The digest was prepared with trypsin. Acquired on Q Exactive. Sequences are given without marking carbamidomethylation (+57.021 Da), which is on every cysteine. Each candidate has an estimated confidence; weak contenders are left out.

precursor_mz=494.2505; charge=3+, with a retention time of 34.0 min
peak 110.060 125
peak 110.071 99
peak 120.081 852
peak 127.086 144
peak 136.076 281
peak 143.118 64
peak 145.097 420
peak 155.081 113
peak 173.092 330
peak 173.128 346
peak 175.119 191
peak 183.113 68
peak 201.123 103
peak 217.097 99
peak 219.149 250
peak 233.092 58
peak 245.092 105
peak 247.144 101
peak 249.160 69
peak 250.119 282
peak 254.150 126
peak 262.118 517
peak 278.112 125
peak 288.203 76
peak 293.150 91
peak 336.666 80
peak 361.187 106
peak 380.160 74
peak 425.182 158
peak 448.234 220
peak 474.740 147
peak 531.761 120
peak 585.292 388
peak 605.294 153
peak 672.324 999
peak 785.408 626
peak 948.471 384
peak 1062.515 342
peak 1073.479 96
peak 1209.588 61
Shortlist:
1. ATVFNYLSHCIR	99%
Modifications: only the fixed ones
Explained intensity: 91%
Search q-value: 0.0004
Measured neutral mass: 1479.730 Da
Order not fixed by the main ion series: A1-T2
Fragment assignments:
y5	672.32
imm F	120.08
y6	785.41
int(FN)	262.12
a2	145.10
y4	585.29
y7	948.47
int(TV-CO)	173.13
y8	1062.52
b2	173.09
int(NY-CO)	250.12
imm Y	136.08
int(VF-CO)	219.15
y3	448.23
y1	175.12
int(FNY)	425.18
y9++	605.29
y7++	474.74
b3-H2O	254.15
int(NY)	278.11
y8++	531.76
b2-H2O	155.08
int(VFN)	361.19
int(TV)	201.12
int(VF)	247.14
imm H	110.07
y4++	293.15
y5++	336.67
y2	288.20
int(TV-H2O)	183.11
y9	1209.59